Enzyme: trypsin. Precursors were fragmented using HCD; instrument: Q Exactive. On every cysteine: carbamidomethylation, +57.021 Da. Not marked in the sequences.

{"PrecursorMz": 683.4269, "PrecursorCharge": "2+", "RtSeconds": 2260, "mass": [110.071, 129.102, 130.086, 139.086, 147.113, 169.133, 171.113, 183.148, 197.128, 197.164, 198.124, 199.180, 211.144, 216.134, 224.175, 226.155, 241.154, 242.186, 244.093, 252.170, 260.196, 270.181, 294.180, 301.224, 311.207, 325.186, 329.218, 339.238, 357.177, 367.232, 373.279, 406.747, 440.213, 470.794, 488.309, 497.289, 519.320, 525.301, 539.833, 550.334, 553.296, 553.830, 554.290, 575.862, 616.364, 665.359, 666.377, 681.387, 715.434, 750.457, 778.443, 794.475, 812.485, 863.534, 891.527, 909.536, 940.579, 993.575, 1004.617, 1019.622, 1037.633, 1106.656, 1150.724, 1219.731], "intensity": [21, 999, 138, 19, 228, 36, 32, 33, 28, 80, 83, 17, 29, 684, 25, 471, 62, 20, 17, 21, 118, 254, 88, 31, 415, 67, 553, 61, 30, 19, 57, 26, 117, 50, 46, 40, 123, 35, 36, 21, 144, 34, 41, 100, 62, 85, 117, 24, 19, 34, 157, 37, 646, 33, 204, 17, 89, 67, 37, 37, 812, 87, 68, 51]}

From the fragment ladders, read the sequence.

The precursor, m/z 683.4269 with charge state 2+, has neutral mass 1364.839 Da.

Series: y; read from: C-terminus; start: water plus a proton (19.018):
y1 147.113: +128.095 = K
y2 260.196: +113.083 = L/I
y3 373.279: +113.083 = L/I
y4 488.309: +115.030 = D
y5 616.364: +128.055 = Q
y6 715.434: +99.070 = V
y7 812.485: +97.051 = P
y8 940.579: +128.094 = K
y9 1037.633: +97.054 = P
y10 1150.724: +113.091 = L/I
MH+ exceeds the last y ion by 215.12, corresponding to a gap that fits K + S (order open)

b ladder from the N-terminus, baseline proton = 1.007:
b2 216.134: +215.127 = a gap that fits K + S (order open)
b3 329.218: +113.084 = L/I
b? 993.575: +664.357 = a gap that this step does not resolve
b? 1106.656: +113.081 = L/I
b? 1219.731: +113.075 = L/I
Last b ion to MH+ minus water: 128.10 = K

Putting the steps together: [gap 215.127]LPKPVQDLLK. This is not a full sequence. Read L as L or I.

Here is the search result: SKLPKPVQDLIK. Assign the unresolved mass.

215.127 Da is SK, whose residues add up to 215.127.
Its calculated mass is 1364.839 Da, and the precursor gives 1364.839.

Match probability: 0.99
Peak assignments: y1-H2O 129.102, y1-NH3 130.086, y1 147.113, internal PV-CO 169.133, internal LP-CO 183.148, internal PV 197.128, b2-H2O 198.124, internal LP 211.144, b2 216.134, internal PK 226.155, y2-H2O 242.186, internal QD 244.093, y2 260.196, a3 301.224, b3-H2O 311.207, internal PVQ 325.186, b3 329.218, internal KLP 339.238, internal QDL 357.177, b7-NH3^2 367.232, y3 373.279, y7^2 406.747, internal PVQD 440.213, y8^2 470.794, y4 488.309, b9^2 497.289, y9^2 519.320, internal PKPVQ 550.334, internal PVQDL 553.296, b10^2 553.830, y10^2 575.862, y5 616.364, internal PKPVQD 665.359, internal PVQDLI 666.377, y6 715.434, y7-H2O 794.475, y7 812.485, y8 940.579, b9 993.575, y9-H2O 1019.622, y9 1037.633, b10 1106.656, y10 1150.724, b11 1219.731